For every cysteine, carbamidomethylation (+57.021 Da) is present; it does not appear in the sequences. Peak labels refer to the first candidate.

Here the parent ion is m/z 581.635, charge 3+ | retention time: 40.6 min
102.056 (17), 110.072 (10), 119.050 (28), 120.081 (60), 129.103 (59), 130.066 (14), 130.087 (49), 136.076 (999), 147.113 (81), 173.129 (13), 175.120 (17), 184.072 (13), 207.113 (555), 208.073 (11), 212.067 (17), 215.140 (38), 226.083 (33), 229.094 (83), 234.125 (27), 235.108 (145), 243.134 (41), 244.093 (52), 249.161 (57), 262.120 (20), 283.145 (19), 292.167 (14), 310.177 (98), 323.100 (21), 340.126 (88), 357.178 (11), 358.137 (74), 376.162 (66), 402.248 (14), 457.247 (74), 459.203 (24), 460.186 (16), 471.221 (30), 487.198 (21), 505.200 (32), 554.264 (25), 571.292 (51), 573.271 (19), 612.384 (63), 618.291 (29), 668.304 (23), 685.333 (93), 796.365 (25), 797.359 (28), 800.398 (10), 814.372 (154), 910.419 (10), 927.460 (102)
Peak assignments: 102.056: imm. E, 175.120: y1, 402.248: y3, 612.384: y5, 800.398: b7
Top candidate: RPSWTTAESDPLVQR (0.90)
Molecular formula: C75H119N23O25; Calculated monoisotopic mass: 1741.8747 Da; Backbone bonds with an ion: 4 of 14; Protein: ArgE/DapE family peptidase (HMPREF9195_00564, A0AA87NTJ9); Location: 303-317; Order not shown by the fragments: R1-A7, E8-D10, P11-L12, V13-Q14
Another precursor seems to contribute: AYIENNFYK, 2+, precursor 581.28. Ions: 147.113: y1, 235.108: b2, 310.177: y2, 457.247: y3, 685.333: y5, 814.372: y6, 927.460: y7

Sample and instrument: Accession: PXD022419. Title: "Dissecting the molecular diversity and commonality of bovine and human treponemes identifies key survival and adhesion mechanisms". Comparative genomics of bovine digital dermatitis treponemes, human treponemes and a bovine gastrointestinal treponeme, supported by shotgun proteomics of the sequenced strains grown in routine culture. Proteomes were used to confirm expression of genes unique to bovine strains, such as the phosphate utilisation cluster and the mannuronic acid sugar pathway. Conditions of this sample: material: cell pellet. Peptides were generated by digestion with trypsin. Acquisition was done on Q Exactive.